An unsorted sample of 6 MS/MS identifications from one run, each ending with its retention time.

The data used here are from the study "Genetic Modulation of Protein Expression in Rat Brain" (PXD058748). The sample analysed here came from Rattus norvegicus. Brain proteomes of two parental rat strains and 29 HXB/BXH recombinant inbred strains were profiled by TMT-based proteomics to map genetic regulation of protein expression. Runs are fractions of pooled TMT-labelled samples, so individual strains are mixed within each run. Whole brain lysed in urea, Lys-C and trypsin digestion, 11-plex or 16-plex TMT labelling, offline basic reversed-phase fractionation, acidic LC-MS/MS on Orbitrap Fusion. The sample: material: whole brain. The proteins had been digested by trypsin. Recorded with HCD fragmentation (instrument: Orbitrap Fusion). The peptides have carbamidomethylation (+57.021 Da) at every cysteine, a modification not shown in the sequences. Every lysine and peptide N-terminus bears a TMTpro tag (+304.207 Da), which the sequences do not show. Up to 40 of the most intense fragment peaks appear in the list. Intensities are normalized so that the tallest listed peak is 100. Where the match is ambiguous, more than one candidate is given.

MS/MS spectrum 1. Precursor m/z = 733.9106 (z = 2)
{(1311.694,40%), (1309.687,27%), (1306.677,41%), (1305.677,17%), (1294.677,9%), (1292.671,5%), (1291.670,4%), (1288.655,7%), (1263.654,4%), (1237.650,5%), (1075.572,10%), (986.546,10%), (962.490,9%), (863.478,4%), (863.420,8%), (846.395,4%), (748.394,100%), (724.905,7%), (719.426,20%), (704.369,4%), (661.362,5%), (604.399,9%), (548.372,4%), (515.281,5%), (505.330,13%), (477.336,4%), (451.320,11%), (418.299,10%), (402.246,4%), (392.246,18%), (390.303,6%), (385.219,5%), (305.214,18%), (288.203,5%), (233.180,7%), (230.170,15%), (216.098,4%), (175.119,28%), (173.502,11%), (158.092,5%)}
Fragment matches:
y1: 175.119
y2: 288.203
y3: 402.246
y6: 661.362
y7: 748.394
y8: 863.420
y9: 962.490
y10: 1075.572
b1: 392.246
b2: 505.330
b3: 604.399
b4: 719.426
b6: 863.478
y1-17: 158.092
y3-17: 385.219
y8-17: 846.395
a2: 477.336
prec-18^2+: 724.905
int TN: 216.098
tag ion: 305.214
Top candidate: SIVDSGTTNLR 0.99
RT: 33.6 min

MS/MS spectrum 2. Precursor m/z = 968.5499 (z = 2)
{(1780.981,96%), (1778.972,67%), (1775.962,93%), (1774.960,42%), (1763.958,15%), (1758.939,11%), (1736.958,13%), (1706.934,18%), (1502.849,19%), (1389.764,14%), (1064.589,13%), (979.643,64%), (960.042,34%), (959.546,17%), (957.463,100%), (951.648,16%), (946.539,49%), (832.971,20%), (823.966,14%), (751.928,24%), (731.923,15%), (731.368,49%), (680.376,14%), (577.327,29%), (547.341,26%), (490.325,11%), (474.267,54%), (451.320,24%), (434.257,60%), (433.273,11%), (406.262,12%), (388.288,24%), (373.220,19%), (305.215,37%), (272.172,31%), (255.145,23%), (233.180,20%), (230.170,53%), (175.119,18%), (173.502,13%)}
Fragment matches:
y1: 175.119
y2: 272.172
y3: 373.220
y4: 474.267
y6: 731.368
y8: 957.463
y9: 1389.764
y10: 1502.849
y10^2+: 751.928
b1: 434.257
b2: 547.341
b3: 979.643
b7^2+: 731.923
b9^2+: 832.971
y2-17: 255.145
b9-18^2+: 823.966
a1: 406.262
a3: 951.648
prec-18^2+: 959.546
prec-17^2+: 960.042
tag ion: 305.215
Top candidate: ELKPEQETTPR 0.99
RT: 25.9 min

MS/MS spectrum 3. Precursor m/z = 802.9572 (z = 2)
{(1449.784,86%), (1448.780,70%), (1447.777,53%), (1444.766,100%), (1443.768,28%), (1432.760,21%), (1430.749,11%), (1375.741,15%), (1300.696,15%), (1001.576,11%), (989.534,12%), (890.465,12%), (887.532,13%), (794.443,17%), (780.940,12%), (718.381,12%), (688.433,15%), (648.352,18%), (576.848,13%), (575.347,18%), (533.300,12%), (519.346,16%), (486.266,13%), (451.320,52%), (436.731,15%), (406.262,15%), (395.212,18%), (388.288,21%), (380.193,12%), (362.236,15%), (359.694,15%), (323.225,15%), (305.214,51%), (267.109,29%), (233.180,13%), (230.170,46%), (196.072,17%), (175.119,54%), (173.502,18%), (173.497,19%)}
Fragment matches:
y1: 175.119
y8: 887.532
y9: 1001.576
b1: 362.236
b3: 533.300
b5: 718.381
b7: 890.465
b8: 989.534
prec-17^2+: 794.443
tag ion: 305.214
Top candidate: GGNANATVTQVLR 0.99
RT: 39.7 min

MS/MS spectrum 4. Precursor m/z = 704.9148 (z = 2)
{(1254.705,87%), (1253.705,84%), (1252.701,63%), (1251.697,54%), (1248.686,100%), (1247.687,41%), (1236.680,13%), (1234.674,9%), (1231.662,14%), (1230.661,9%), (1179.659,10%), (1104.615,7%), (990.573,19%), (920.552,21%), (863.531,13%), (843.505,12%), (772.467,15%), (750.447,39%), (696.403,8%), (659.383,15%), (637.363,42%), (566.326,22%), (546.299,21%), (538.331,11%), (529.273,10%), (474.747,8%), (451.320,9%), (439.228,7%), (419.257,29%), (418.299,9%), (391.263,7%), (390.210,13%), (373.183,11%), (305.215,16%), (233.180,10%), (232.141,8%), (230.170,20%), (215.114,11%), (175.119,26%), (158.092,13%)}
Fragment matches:
y1: 175.119
y2: 232.141
y4: 390.210
y6: 546.299
y7: 659.383
y8: 772.467
y9: 843.505
y10: 990.573
b1: 419.257
b2: 566.326
b3: 637.363
b4: 750.447
b5: 863.531
b6: 920.552
y1-17: 158.092
y2-17: 215.114
y4-17: 373.183
y6-17: 529.273
a1: 391.263
a2: 538.331
prec-17^2+: 696.403
tag ion: 305.215
Top candidate: NFALLGVGTGR 0.99
RT: 72.0 min

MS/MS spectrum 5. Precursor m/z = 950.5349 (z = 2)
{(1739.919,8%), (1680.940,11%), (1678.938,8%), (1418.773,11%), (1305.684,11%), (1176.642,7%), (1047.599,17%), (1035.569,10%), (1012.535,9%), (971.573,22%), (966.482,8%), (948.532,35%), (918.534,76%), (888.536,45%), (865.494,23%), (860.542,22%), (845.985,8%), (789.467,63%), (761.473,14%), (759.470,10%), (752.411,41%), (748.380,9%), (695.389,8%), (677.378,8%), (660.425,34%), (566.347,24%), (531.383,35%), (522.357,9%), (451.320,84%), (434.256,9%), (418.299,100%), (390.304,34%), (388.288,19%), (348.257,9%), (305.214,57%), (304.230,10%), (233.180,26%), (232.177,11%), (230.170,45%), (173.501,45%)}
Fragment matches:
y1: 451.320
y2: 566.347
y3: 695.389
y4: 752.411
y5: 865.494
y6: 1012.535
b1: 418.299
b2: 531.383
b3: 660.425
b4: 789.467
b5: 888.536
b6: 1035.569
y3-18: 677.378
y6-64: 948.532
y7-64: 1047.599
y8-64: 1176.642
y9-64: 1305.684
y10-64: 1418.773
b6-64: 971.573
a1: 390.304
a4: 761.473
a5: 860.542
prec-64^2+: 918.534
tag ion: 305.214
Top candidate: LIEEVM[Oxidation]IGEDK 0.99
RT: 79.7 min

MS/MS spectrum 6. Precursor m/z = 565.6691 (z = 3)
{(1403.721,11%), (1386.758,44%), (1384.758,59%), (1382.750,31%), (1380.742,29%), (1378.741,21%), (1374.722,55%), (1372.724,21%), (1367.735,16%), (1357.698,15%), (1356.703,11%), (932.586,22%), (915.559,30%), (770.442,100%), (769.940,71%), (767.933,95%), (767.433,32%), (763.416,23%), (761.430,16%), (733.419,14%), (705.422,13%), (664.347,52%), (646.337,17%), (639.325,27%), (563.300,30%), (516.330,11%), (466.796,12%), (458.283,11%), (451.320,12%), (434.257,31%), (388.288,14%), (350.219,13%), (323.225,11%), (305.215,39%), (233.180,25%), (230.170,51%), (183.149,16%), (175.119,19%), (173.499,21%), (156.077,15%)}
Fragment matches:
y5: 932.586
y5^2+: 466.796
y6^2+: 516.330
b1: 434.257
b2: 563.300
b3: 664.347
b4: 763.416
y3-17: 705.422
y5-17: 915.559
y5-17^2+: 458.283
b3-18: 646.337
tag ion: 305.215
Top candidate: EETVPLRKD 0.99
RT: 32.4 min